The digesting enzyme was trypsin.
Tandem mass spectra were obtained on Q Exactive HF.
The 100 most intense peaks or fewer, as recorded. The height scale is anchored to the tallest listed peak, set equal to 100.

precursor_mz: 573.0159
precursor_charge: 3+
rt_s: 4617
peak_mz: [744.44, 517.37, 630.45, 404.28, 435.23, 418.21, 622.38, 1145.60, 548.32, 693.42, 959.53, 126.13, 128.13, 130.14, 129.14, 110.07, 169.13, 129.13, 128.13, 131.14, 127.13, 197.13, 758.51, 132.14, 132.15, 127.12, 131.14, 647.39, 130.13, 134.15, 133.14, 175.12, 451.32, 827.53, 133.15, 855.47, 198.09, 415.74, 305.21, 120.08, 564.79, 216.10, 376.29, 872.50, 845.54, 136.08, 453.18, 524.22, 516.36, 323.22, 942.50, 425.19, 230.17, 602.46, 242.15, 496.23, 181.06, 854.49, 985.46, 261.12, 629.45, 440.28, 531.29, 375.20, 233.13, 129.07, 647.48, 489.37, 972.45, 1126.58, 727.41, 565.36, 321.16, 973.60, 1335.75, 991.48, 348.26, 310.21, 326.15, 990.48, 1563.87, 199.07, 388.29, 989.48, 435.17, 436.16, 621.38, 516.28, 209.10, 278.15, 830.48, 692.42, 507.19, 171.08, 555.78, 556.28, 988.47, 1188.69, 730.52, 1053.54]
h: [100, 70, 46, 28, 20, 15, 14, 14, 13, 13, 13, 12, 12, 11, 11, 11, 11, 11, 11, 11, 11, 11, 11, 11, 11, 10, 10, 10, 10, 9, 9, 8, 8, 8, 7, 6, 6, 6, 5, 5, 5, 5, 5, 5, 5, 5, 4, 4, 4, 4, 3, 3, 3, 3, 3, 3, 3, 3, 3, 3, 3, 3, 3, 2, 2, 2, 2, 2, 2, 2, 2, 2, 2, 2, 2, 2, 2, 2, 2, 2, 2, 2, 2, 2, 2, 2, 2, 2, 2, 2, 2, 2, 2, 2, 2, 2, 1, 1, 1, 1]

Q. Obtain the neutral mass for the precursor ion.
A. A neutral mass of 1716.026 Da follows from (m/z − 1.00728) × 3.

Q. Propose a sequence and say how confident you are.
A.
1) (tmtpro)-VLLQSQPVIPYR (prob. 0.99)

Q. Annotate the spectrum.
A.
126.13  reporter ion
127.12  reporter ion
127.13  reporter ion
128.13  reporter ion
128.13  reporter ion
129.13  reporter ion
129.14  reporter ion
130.13  reporter ion
130.14  reporter ion
131.14  reporter ion
131.14  reporter ion
132.14  reporter ion
132.15  reporter ion
133.14  reporter ion
133.15  reporter ion
134.15  reporter ion
136.08  imm(Y)
169.13  int. PV-CO
175.12  y1
197.13  int. PV
198.09  int. QS-H2O
216.10  int. QS
233.13  int. PY-CO
242.15  int. LQ
261.12  int. PY
305.21  intact tag
310.21  int. PVI
321.16  y2-NH3
376.29  a1
404.28  b1
418.21  y3-NH3
435.23  y3
489.37  a2
517.37  b2
531.29  y4-NH3
548.32  y4
602.46  a3
630.45  b3
647.39  y5
727.41  y6-NH3
730.52  a4
744.44  y6
758.51  b4
827.53  b5-H2O
845.54  b5
855.47  y7-NH3
872.50  y7
942.50  y8-NH3
959.53  y8
973.60  b6

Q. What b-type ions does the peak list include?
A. b1, b2, b3, b4, b5 and b6.